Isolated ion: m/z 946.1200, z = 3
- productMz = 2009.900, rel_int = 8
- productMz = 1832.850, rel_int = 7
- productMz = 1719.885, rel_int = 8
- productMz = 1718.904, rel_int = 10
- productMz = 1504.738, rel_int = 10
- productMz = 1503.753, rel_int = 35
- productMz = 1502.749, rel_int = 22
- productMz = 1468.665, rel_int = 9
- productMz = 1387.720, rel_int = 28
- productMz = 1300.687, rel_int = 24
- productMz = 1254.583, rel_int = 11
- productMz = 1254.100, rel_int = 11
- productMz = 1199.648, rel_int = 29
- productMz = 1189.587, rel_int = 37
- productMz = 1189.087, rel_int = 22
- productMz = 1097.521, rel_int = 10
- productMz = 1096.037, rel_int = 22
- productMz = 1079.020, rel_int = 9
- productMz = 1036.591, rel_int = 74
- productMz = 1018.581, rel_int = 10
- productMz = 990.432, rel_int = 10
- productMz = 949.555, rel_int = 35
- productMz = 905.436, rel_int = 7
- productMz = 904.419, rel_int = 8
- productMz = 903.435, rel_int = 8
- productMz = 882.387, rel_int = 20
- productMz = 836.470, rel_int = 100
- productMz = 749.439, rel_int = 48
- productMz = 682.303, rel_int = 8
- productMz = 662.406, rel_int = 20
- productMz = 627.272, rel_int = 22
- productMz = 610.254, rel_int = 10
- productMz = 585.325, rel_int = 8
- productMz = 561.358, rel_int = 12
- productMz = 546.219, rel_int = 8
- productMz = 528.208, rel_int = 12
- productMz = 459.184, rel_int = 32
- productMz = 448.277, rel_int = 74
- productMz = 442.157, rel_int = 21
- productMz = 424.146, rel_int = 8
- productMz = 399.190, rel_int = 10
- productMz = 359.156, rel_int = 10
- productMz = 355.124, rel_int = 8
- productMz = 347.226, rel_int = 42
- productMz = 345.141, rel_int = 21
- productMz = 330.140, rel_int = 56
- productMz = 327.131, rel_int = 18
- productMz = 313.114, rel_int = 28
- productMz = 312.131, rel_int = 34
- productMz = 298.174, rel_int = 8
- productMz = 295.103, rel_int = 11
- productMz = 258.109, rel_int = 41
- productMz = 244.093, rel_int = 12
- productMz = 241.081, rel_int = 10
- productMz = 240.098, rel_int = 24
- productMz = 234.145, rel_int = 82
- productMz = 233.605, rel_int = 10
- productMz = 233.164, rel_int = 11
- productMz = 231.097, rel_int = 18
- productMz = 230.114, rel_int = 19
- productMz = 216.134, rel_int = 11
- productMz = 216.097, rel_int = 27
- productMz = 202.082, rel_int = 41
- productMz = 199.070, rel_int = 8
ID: NSQESVTEQDSKDSTYSLSSTLTLSK selected as M+1 - 90%
PTMs: none
Molecular formula: C116H191N31O51
Monoisotopic mass: 2834.3305 Da
Matched intensity: 82%
Matched peaks: y2 234.15, y3 347.23, y4 448.28, y5 561.36, y6 662.41, y7 749.44, y8 836.47, y9 949.56, y10 1036.59, y11 1199.65, y12 1300.69, y13 1387.72, y14 1502.75, y20²⁺ 1096.04, y22²⁺ 1189.09, b2 202.08, b3 330.14, b4 459.18, b5 546.22, y2-H2O 216.13, y10-H2O 1018.58, b3-H2O 312.13, b3-NH3 313.11, b4-NH3 442.16, b5-H2O 528.21, b6-H2O 627.27, int. SQ 216.10, int. QE-CO 230.11, int. TE 231.10, int. QE-H2O 240.10, int. QD 244.09, int. QE 258.11, int. SQE-H2O 327.13, int. SQE 345.14, int. TEQ 359.16, y22²⁺+i 1189.59, y14+i 1503.75

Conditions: The sample comes from Homo sapiens. Conditions of this sample: material: lung tissue; clinical group: lung squamous cell carcinoma tumor; method: label-free LC-MS/MS, Q Exactive, basic reversed-phase fractionation; fraction: bRPLC fraction 02. MS/MS fragmentation: HCD.